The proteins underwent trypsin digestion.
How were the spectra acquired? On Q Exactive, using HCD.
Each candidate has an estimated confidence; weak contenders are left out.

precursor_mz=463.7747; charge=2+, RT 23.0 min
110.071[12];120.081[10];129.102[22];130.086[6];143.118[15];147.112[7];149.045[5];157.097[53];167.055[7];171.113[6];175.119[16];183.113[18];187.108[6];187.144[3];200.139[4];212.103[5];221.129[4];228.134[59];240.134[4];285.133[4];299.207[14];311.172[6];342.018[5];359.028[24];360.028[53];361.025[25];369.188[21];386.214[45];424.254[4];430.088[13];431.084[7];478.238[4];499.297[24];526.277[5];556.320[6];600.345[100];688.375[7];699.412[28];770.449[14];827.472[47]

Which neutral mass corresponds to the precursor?
925.535 Da = 2 × (m/z − 1.00728).

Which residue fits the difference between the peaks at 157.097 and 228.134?
Subtraction gives 71.037, which matches the residue mass of alanine (A) (71.037).

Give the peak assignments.
ion	m/z
a2	129.102
AV-CO internal	143.118
b2	157.097
AV internal	171.113
y1	175.119
a3	200.139
PN internal	212.103
b3	228.134
y3-NH3	369.188
y3	386.214
y4	499.297
y5	600.345
y6	699.412
y7	770.449
y8	827.472

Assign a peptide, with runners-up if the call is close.
VGAVTLPNR
Confidence: 0.99

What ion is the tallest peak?
m/z: 600.345 | Ion: y5 | Description: the last 5 residues (TLPNR), charge 1+

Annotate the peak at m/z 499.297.
m/z 499.297 corresponds to y4, i.e. the last 4 residues (LPNR), charge 1+.

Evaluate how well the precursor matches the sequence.
Referenced to the computed m/z of 463.7745, the error is +0.4 ppm.

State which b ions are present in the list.
b2 and b3.